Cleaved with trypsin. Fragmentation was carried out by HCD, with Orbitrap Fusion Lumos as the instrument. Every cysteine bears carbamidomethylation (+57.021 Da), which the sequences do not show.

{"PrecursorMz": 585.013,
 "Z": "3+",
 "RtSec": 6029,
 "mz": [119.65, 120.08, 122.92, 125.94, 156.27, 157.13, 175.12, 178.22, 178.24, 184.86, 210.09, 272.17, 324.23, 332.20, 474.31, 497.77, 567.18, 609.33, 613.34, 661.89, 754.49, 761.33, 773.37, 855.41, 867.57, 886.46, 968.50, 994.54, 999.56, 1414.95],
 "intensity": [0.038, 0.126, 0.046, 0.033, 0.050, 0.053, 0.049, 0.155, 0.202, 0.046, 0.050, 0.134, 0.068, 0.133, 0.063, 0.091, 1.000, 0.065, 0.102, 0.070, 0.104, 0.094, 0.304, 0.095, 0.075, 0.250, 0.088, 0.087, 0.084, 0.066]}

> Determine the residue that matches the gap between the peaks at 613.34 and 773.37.
For a gap of 160.03, the match is cysteine (C) with carbamidomethylation, with residue mass 160.03.

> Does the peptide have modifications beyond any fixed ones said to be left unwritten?
None to report.

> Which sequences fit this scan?
LAFVPLLLLCNVQPR
Chance of being right: 99%
Also possible: nothing close

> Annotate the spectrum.
120.08 Imm-F, 157.13 a2, 175.12 y1, 272.17 y2, 324.23 PLL internal, 332.20 b3, 613.34 y5, 661.89 y11++, 754.49 b7, 773.37 y6, 867.57 b8, 886.46 y7, 999.56 y8

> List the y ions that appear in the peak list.
y1, y2, y5, y6, y7, y8 and y11.

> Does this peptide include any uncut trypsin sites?
Missed cleavages: none.